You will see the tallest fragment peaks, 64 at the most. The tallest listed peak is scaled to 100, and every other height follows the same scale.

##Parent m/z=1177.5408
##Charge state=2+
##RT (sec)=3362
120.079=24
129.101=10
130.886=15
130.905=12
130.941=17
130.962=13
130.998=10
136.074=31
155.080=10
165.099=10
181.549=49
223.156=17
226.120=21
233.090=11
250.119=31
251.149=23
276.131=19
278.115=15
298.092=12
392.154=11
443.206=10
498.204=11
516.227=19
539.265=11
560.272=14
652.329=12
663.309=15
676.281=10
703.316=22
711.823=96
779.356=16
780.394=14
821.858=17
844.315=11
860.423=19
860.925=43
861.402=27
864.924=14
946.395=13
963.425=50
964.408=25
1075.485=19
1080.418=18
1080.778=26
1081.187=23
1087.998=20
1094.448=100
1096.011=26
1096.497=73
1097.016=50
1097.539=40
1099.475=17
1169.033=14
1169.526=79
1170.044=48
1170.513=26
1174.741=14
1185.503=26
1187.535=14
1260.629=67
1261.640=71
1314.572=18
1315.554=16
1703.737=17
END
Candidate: NYNAGDRSTDYGIFQINSRY (0.90)
Molecular formula: C102H148N30O35
Share of listed intensity explained: 25%
From protein: Lysozyme C (LYZ, P61626)
Residues: 62-81
Organism: Homo sapiens
Residues the ladder does not order: N1-Y2, A4-D6, R7-D10, Y11-F14, I16-Y20
Peak assignments:
1094.448 → b(10)
1261.640 → y(10) 13C
1260.629 → y(10)
250.119 → a(2)
136.074 → immonium Y
120.079 → immonium F
860.423 → y(14)(2+)
278.115 → b(2)
1169.033 → precursor-17(2+)
780.394 → y(6)
652.329 → y(5)
392.154 → b(3)

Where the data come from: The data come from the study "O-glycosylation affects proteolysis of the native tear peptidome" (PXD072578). The biological material was derived from Homo sapiens. Endogenous (native) tear fluid peptides were profiled to characterise circulating O-glycopeptides and how O-glycan proximity affects proteolytic cleavage. Tear fluid from two individual donors and one pooled sample was analysed label-free without enzymatic digestion. Tear proteins reduced (DTT) and alkylated (IAA), passed through 10 kDa filter; filtrate peptides desalted on Strata-X SPE; nanoLC on Ultimate3000 with Orbitrap Eclipse, HCD-product-dependent ETD/EThcD; Byonic search. The sample: material: tear fluid; extract: endogenous peptides (10 kDa filtrate). The spectra come from peptides that were not subjected to protease digestion. Instrument = Orbitrap Eclipse; fragmentation = HCD.